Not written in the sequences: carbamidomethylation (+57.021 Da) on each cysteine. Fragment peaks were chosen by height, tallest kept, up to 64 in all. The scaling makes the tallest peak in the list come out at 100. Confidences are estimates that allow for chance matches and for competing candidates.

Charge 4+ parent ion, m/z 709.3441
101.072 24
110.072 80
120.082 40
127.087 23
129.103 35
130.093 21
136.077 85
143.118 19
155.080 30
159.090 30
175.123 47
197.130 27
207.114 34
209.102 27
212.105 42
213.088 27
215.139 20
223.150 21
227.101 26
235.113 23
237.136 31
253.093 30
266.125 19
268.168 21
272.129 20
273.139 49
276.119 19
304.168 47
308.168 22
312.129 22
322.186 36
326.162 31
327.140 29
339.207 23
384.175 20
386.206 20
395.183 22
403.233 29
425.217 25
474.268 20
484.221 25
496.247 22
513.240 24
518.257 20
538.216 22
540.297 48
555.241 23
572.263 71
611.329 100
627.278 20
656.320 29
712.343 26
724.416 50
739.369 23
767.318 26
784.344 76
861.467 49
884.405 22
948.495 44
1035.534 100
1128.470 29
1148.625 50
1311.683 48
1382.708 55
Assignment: NWRDPDQTDGPGLAYLSSHIAHVER
Probability correct: 0.99
Other possibilities: nothing close
Modified residues: none; Elemental formula: C123H184N38O40; Theoretical neutral mass: 2833.3532 Da; Error: -2.1 ppm; Backbone bonds with an ion: 15 of 24; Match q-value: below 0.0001; Protein match: Gelsolin (GSN, A0A5F9DBJ1); Position in protein: 344-368; Observed mass: 2833.347 Da; Stretches of unproven order: N1-D4, P5-D6, Q7-D9, G10-L13
Fragment annotation: imm Q (101.07) | imm H (110.07) | imm Y (136.08) | imm W (159.09) | y1 (175.12) | internal-GPG (212.11) | internal-DP (213.09) | internal-HV (237.14) | internal-PGL (268.17) | a2 (273.14) | y2 (304.17) | b5-H2O++ (326.16) | internal-PGLA (339.21) | y3-NH3 (386.21) | y3 (403.23) | internal-LSSH (425.22) | internal-RDPD (484.22) | y4 (540.30) | b4-NH3 (555.24) | b4 (572.26) | y5 (611.33) | y6 (724.42) | b6-NH3 (767.32) | b6 (784.34) | y7 (861.47) | y8 (948.50) | y9 (1035.53) | b9 (1128.47) | y10 (1148.63) | y11 (1311.68) | y12 (1382.71)

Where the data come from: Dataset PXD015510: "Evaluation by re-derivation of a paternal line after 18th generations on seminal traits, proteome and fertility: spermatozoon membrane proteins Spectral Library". Organism: Oryctolagus cuniculus cuniculus. Conditions of this sample: strain: paternal line R; material: spermatozoa. The proteins underwent trypsin digestion. Mass spectrometer used: TripleTOF 5600.